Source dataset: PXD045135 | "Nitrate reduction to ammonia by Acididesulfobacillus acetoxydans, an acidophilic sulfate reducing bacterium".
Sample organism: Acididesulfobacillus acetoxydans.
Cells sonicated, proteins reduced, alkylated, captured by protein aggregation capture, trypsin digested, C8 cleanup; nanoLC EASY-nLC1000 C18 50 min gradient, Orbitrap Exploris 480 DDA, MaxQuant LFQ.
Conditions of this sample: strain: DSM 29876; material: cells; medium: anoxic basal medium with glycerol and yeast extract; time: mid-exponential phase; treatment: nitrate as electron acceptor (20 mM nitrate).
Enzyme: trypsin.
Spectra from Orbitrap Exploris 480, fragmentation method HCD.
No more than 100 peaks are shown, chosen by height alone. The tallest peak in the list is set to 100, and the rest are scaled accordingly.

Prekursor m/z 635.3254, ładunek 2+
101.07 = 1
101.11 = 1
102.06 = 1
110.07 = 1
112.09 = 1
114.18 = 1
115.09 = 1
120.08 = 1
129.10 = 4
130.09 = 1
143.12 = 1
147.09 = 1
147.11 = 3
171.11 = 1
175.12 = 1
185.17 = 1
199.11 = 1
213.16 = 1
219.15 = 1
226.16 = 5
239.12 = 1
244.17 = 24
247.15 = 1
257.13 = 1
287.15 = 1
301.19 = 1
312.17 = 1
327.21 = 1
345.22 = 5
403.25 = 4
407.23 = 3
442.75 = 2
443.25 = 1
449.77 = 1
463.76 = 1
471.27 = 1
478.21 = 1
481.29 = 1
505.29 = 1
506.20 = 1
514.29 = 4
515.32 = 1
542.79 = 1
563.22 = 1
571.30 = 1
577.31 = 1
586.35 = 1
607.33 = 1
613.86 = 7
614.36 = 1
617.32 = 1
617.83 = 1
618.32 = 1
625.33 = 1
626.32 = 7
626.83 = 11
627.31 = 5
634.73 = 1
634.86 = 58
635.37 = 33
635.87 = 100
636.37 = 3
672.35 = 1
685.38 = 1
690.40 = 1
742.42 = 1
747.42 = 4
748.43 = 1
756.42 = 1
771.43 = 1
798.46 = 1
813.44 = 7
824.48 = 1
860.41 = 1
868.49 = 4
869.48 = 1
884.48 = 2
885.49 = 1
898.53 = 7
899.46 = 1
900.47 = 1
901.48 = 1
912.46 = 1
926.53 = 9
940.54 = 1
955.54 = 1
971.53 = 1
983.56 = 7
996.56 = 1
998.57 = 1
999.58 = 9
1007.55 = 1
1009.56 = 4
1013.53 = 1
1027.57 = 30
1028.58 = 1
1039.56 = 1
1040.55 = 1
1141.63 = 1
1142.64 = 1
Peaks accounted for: a1 = 101.07, E immonium = 102.06, H immonium = 110.07, R-NH3 immonium = 112.09, y1 = 175.12, b3-H2O = 239.12, b3 = 257.13, y8 2+ = 442.75, y8 2+ M+1 = 443.25, b5-NH3 = 506.20, y10 2+ = 542.79, b6-NH3 = 563.22, y11 2+ = 571.30, y5 = 577.31, precursor-H2O 2+ = 626.32, y6 = 690.40, y7 = 747.42, y7 M+1 = 748.43, y8 = 884.48, y9 = 1013.53
Leading candidate: QGAEHGLTVMAR
Posterior probability: 0.90
Elemental formula: C52H88N18O17S; Cleavages seen: 8 of 11
Probably mixed in: VFRPGQAGITPK, charge 2, m/z 635.87; its peaks: y1 = 147.11, y2 = 244.17, b2 = 247.15, y3 = 345.22, b3 = 403.25, y5 = 515.32, b6 = 685.38, b7 = 756.42, b8 = 813.44, y9 = 868.49, b9 = 926.53, b10 = 1027.57